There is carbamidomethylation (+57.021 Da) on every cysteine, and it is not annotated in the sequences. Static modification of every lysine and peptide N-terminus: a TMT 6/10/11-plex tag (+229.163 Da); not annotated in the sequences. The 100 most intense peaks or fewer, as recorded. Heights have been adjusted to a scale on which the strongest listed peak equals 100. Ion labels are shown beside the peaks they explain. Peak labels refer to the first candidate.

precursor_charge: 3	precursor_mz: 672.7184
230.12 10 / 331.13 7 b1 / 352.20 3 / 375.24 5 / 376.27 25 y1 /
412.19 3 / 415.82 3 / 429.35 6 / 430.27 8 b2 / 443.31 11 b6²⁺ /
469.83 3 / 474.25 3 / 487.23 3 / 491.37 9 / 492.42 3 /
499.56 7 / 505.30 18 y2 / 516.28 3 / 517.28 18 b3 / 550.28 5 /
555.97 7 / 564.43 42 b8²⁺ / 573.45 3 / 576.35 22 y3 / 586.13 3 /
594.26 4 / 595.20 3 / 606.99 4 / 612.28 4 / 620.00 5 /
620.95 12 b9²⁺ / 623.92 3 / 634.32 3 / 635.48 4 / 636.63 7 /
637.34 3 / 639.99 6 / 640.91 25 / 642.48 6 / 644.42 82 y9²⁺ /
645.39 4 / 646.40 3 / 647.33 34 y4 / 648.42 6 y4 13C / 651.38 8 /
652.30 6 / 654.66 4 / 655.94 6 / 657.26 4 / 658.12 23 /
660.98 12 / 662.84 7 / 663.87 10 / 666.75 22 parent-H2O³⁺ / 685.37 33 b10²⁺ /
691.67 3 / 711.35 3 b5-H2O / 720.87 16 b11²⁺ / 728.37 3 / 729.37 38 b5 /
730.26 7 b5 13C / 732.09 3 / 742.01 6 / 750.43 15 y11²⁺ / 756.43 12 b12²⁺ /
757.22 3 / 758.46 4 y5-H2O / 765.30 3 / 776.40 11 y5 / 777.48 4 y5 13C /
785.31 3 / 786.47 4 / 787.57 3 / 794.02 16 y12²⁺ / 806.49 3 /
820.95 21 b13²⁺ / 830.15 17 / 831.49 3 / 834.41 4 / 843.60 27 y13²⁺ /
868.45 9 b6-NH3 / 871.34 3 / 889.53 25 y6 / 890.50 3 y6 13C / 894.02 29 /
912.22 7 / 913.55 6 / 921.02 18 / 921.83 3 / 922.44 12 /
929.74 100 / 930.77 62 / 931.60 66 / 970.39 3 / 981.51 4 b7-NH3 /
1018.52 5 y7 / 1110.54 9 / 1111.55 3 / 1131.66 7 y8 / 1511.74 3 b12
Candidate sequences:
#1 TVSPDRLELEAAQ(+0.98)K (confidence 99%)
Mods: deamidation on Q13
Molecular formula: C82[13C]8H152N20[15N]2O29
Calculated mass: 2015.1305 Da
Matched intensity: 48%
Backbone bonds with an ion: 12 of 13
Neutral mass: 2015.133 Da

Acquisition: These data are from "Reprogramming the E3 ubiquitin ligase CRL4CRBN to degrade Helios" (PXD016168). Sample from Homo sapiens. Sample details: run type: fraction series; strain: Jurkat; material: cells; health: T-cell acute lymphoblastic leukemia cell line; time: 4 hours; tmt channels: vehicle (DMSO) x3, ALV1 1 µM, ALV2 1 µM; fraction: 4. Peptides were produced with trypsin as the protease. MS/MS on Orbitrap Fusion Lumos, fragmentation by CID. MS2 resolution: low (0.5 m/z tolerance).